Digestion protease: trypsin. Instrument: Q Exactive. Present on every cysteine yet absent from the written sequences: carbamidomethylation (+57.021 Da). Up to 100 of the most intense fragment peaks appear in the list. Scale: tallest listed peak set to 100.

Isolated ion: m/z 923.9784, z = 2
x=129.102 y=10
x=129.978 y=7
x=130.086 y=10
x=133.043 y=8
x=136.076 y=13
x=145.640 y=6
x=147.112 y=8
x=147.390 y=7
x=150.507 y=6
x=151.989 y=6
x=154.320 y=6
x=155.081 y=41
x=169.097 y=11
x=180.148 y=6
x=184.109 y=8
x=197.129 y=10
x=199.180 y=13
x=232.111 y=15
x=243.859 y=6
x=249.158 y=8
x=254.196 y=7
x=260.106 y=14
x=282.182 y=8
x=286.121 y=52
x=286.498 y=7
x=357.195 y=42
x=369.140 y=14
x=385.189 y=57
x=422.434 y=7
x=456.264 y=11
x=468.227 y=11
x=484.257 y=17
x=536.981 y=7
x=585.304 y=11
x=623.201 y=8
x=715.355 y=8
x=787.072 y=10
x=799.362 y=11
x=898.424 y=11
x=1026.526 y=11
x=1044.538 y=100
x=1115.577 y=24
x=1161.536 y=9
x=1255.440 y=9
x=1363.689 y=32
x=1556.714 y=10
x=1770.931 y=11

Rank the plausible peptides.
  PGMVVTFAPPCLTTEVK (99%)

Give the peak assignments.
129.10 y1-H2O+, 130.09 y1-NH3+, 133.04 immonium C(cam), 147.11 y1+, 155.08 b2+, 169.10 int AP, 286.12 b3+, 357.20 a4+, 385.19 b4+, 456.26 a5+, 468.23 int PPCL, 484.26 b5+, 585.30 b6+, 1026.53 y9-H2O+, 1044.54 y9+, 1115.58 y10+, 1363.69 y12+

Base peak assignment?
m/z 1044.538 = y9+; the last 9 residues (PPCLTTEVK), charge 1+.

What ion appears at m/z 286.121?
The signal at m/z 286.121 is annotated b3+: the first 3 residues (PGM), charge 1+.